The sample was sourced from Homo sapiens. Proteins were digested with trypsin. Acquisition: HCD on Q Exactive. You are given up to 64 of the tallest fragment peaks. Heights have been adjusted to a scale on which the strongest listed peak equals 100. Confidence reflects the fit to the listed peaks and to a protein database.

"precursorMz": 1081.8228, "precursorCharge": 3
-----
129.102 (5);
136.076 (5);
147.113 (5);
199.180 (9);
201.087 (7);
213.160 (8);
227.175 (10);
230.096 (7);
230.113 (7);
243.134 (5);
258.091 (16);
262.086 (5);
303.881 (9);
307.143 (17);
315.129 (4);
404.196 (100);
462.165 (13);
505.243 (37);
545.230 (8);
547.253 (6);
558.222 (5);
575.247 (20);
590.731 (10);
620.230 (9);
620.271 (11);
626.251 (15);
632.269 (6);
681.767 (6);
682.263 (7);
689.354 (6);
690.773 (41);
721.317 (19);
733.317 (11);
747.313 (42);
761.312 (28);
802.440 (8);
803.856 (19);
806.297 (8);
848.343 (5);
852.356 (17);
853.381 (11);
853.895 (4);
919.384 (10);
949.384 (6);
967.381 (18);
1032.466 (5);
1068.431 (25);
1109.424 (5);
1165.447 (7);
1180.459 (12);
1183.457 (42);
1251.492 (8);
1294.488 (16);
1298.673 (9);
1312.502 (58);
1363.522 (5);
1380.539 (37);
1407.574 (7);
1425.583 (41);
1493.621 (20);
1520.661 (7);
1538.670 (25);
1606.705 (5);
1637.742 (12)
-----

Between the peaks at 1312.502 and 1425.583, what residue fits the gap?
A difference of 113.081 is observed; it matches leucine or isoleucine (L/I), residue mass 113.084.

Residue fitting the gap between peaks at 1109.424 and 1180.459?
The residue mass of alanine (A) is 71.037, which matches the gap of 71.035.

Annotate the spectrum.
147.113 -> y1, 307.143 -> y2, 404.196 -> y3, 505.243 -> y4, 620.271 -> y5, 721.317 -> y6, 852.356 -> y7, 967.381 -> y8, 1068.431 -> y9, 1183.457 -> y10, 1312.502 -> y11, 1425.583 -> y12, 1538.670 -> y13, 1637.742 -> y14, 201.087 -> b2, 315.129 -> b3, 462.165 -> b4, 575.247 -> b5, 632.269 -> b6, 761.312 -> b7, 848.343 -> b8, 949.384 -> b9, 1109.424 -> b10, 1180.459 -> b11, 1251.492 -> b12, 1380.539 -> b13, 1493.621 -> b14, 1606.705 -> b15, 129.102 -> y1-H2O, 1165.447 -> y10-H2O, 1294.488 -> y11-H2O, 1407.574 -> y12-H2O, 1520.661 -> y13-H2O, 558.222 -> b5-NH3, 1363.522 -> b13-NH3, 547.253 -> a5, 733.317 -> a7, 199.180 -> internal LL-CO, 213.160 -> internal LV, 227.175 -> internal LL, 230.096 -> internal PC[Carbamidomethyl]-CO, 243.134 -> internal EL, 258.091 -> internal PC[Carbamidomethyl], 262.086 -> internal NM[Oxidation]

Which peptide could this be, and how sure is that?
AENM[Oxidation]LGESTC[Carbamidomethyl]AAELLVLLEDTDMTDTPC[Carbamidomethyl]K (confidence 0.99)

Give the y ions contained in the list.
y1, y2, y3, y4, y5, y6, y7, y8, y9, y10, y11, y12, y13 and y14.